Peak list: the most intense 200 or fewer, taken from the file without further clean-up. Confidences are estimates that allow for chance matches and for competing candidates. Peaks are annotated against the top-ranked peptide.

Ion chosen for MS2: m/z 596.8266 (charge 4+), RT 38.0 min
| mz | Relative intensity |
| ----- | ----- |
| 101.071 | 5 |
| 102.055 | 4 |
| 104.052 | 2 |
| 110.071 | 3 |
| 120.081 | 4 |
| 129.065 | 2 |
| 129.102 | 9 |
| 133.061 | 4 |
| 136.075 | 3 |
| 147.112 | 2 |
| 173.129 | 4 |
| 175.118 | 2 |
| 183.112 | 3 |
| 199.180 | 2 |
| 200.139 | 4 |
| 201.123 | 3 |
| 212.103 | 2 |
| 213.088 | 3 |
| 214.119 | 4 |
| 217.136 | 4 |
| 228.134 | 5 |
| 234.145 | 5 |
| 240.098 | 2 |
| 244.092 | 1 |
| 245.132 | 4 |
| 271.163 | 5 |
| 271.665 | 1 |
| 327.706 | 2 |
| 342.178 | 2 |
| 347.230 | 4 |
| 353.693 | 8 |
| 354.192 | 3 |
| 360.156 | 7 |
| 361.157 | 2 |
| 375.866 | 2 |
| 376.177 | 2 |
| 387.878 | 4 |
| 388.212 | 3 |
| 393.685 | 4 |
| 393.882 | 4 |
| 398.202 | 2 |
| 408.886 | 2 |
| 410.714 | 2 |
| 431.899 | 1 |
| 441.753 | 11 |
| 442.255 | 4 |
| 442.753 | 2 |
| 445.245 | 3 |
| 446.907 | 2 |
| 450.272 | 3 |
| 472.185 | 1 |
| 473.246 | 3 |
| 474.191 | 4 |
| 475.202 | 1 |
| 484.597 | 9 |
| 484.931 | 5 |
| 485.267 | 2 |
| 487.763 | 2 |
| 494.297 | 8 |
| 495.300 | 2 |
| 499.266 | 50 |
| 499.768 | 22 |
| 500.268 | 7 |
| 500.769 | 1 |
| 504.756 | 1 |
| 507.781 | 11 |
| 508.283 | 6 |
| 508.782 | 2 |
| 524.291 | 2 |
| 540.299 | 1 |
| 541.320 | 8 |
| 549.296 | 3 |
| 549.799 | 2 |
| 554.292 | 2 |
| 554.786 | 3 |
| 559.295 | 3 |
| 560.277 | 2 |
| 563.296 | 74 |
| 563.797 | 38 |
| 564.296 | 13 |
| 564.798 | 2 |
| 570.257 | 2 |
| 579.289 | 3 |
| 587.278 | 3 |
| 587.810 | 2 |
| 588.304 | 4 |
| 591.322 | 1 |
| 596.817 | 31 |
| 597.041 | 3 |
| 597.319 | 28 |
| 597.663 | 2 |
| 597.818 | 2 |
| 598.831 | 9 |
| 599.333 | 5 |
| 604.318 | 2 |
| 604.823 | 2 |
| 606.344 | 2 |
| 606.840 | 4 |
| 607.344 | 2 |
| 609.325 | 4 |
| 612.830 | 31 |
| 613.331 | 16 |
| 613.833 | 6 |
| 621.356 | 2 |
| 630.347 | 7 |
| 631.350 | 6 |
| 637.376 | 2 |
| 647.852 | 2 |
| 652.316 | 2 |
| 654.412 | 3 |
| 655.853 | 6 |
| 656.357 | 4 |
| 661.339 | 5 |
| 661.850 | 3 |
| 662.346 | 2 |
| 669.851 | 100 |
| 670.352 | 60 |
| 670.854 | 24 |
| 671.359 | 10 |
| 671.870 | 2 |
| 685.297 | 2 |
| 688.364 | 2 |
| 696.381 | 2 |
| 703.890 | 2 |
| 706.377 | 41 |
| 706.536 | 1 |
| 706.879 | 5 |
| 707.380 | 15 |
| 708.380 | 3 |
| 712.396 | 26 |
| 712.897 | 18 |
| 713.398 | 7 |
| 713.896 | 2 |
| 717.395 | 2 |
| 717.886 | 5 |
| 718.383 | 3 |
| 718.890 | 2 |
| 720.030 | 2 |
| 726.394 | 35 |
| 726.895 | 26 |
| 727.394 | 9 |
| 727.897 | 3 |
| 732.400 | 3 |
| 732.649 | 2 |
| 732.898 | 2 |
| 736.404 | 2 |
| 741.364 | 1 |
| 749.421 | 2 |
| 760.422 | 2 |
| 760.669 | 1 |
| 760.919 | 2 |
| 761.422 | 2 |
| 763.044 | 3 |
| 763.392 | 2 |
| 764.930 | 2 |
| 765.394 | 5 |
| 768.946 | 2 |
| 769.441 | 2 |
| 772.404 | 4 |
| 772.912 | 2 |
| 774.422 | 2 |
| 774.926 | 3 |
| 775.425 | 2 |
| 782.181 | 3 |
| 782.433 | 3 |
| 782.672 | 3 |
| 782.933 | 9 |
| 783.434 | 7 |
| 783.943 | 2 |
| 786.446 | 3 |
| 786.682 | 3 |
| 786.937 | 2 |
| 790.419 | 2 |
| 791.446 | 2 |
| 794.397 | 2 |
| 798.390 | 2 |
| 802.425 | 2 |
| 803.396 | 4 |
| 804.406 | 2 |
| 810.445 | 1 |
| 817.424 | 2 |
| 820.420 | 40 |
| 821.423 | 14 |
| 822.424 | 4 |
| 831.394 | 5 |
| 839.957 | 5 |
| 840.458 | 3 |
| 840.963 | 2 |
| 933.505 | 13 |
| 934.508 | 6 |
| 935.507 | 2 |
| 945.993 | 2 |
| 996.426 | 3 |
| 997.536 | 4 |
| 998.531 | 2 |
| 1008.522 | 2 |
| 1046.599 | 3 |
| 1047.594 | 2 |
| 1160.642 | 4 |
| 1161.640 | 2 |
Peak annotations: 147.112 is y1+, 234.145 is y2+, 347.230 is y3+, 494.297 is y4+, 609.325 is y5+, 706.377 is y6+, 353.693 is y6++, 820.420 is y7+, 410.714 is y7++, 933.505 is y8+, 1160.642 is y10+, 630.347 is y11++, 817.424 is y14++, 541.320 is b4+, 271.163 is b4++, 327.706 is b5++, 441.753 is b7++, 499.266 is b8++, 563.296 is b9++, 375.866 is b9+++, 612.830 is b10++, 408.886 is b10+++, 669.851 is b11++, 446.907 is b11+++, 726.394 is b12++, 484.597 is b12+++, 782.933 is b13++, 839.957 is b14++, 945.993 is b16++, 129.102 is y1-H2O+, 688.364 is y6-H2O+, 803.396 is y7-NH3+, 524.291 is b4-NH3+, 637.376 is b5-NH3+, 554.292 is b9-H2O++, 554.786 is b9-NH3++, 604.318 is b10-NH3++, 661.339 is b11-NH3++, 717.395 is b12-H2O++, 717.886 is b12-NH3++, 774.422 is b13-NH3++, 173.129 is internal LS-CO, 183.112 is internal LS-H2O, 200.139 is internal QV-CO, 201.123 is internal LS, 212.103 is internal NP, 213.088 is internal PD, 214.119 is internal VN, 228.134 is internal QV, 244.092 is internal DQ, 342.178 is internal QVN, 360.156 is internal PDF, 472.185 is internal PMDQ, 685.297 is internal PMDQVN, 101.071 is immonium Q, 104.052 is immonium M, 120.081 is immonium F, 271.665 is b4++ M+1, 354.192 is y6++ M+1, 361.157 is internal PDF M+1, 442.255 is b7++ M+1, 442.753 is b7++ M+2, 484.931 is b12+++ M+1, 485.267 is b12+++ M+2, 495.300 is y4+ M+1, 499.768 is b8++ M+1, 500.268 is b8++ M+2, 500.769 is b8++ M+3, 563.797 is b9++ M+1, 564.296 is b9++ M+2, 564.798 is b9++ M+3, 604.823 is b10-NH3++ M+1, 613.331 is b10++ M+1, 613.833 is b10++ M+2, 670.352 is b11++ M+1, 670.854 is b11++ M+2, 671.359 is b11++ M+3, 707.380 is y6+ M+1, 708.380 is y6+ M+2, 718.383 is b12-NH3++ M+1, 718.890 is b12-NH3++ M+2, 726.895 is b12++ M+1, 727.394 is b12++ M+2, 727.897 is b12++ M+3, 774.926 is b13-NH3++ M+1, 775.425 is b13-NH3++ M+2, 783.434 is b13++ M+1, 783.943 is b13++ M+2, 804.406 is y7-NH3+ M+1, 821.423 is y7+ M+1, 822.424 is y7+ M+2, 840.458 is b14++ M+1, 840.963 is b14++ M+2, 934.508 is y8+ M+1, 935.507 is y8+ M+2, 1161.640 is y10+ M+1
Putative peptide: RRLDIPMDQVNLLNPDFLSK
Reliability: very strong
Chemical formula: C105H174N30O31S | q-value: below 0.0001 | Species: Akkermansia muciniphila | Measured neutral mass: 2383.277 Da

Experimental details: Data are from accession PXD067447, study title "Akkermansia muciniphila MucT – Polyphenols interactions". The sample under study is from Akkermansia muciniphila ATCC BAA-835. Sample details: strain: MucT (ATCC BAA-835); material: cells; medium: basal medium; treatment: vehicle control; time: 21 h. Digested with trypsin. MS/MS on Orbitrap Exploris 480, fragmentation by HCD.